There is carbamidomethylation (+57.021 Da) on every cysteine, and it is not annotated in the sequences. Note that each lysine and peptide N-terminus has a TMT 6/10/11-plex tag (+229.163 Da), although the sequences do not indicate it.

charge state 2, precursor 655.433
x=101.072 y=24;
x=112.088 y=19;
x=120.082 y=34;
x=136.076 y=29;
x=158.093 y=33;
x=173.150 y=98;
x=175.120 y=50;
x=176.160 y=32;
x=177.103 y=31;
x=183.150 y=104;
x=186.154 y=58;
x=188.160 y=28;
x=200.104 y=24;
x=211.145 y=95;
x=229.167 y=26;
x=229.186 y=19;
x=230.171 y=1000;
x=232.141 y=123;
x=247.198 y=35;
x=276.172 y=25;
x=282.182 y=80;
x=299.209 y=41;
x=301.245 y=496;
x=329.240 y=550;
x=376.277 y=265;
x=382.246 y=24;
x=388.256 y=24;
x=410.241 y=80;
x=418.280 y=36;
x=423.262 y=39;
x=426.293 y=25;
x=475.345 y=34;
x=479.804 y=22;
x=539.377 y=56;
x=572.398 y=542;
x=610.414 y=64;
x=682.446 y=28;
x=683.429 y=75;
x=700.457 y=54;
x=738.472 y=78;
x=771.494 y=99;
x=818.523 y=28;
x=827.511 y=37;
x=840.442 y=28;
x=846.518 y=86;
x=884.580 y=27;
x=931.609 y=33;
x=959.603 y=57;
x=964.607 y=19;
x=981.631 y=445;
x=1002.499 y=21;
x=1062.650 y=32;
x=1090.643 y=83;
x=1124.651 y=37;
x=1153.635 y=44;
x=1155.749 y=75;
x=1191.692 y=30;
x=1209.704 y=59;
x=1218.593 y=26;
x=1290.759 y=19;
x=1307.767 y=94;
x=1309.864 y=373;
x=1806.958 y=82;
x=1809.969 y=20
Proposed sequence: VPLAQPVK - 99%
Modifications: only the fixed ones
Bond coverage: 7 of 7
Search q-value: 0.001
Precursor neutral mass: 1308.851 Da
Order not fixed by the main ion series: none
Annotation:
x=101.072 y=24 imm Q;
x=112.088 y=19 none;
x=120.082 y=34 none;
x=136.076 y=29 none;
x=158.093 y=33 none;
x=173.150 y=98 none;
x=175.120 y=50 none;
x=176.160 y=32 none;
x=177.103 y=31 none;
x=183.150 y=104 int. PL-CO;
x=186.154 y=58 none;
x=188.160 y=28 none;
x=200.104 y=24 int. AQ;
x=211.145 y=95 int. PL;
x=229.167 y=26 none;
x=229.186 y=19 none;
x=230.171 y=1000 whole tag;
x=232.141 y=123 none;
x=247.198 y=35 none;
x=276.172 y=25 none;
x=282.182 y=80 int. PLA;
x=299.209 y=41 none;
x=301.245 y=496 a1;
x=329.240 y=550 b1;
x=376.277 y=265 y1;
x=382.246 y=24 none;
x=388.256 y=24 none;
x=410.241 y=80 int. PLAQ;
x=418.280 y=36 none;
x=423.262 y=39 none;
x=426.293 y=25 b2;
x=475.345 y=34 y2;
x=479.804 y=22 none;
x=539.377 y=56 b3;
x=572.398 y=542 y3;
x=610.414 y=64 b4;
x=682.446 y=28 y4-H2O;
x=683.429 y=75 y4-NH3;
x=700.457 y=54 y4;
x=738.472 y=78 b5;
x=771.494 y=99 y5;
x=818.523 y=28 none;
x=827.511 y=37 none;
x=840.442 y=28 none;
x=846.518 y=86 none;
x=884.580 y=27 y6;
x=931.609 y=33 none;
x=959.603 y=57 none;
x=964.607 y=19 y7-NH3;
x=981.631 y=445 y7;
x=1002.499 y=21 none;
x=1062.650 y=32 none;
x=1090.643 y=83 none;
x=1124.651 y=37 none;
x=1153.635 y=44 none;
x=1155.749 y=75 none;
x=1191.692 y=30 none;
x=1209.704 y=59 none;
x=1218.593 y=26 none;
x=1290.759 y=19 none;
x=1307.767 y=94 none;
x=1309.864 y=373 parent;
x=1806.958 y=82 none;
x=1809.969 y=20 none

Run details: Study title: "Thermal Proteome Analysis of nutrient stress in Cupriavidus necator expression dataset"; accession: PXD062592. The sample was prepared from Cupriavidus necator H16. Experimental condition: strain: H16; material: cells. Proteolysis: trypsin. Instrument: Q Exactive. Multiply charged fragments may be listed at their singly charged m/z, since the data were charge-deconvoluted.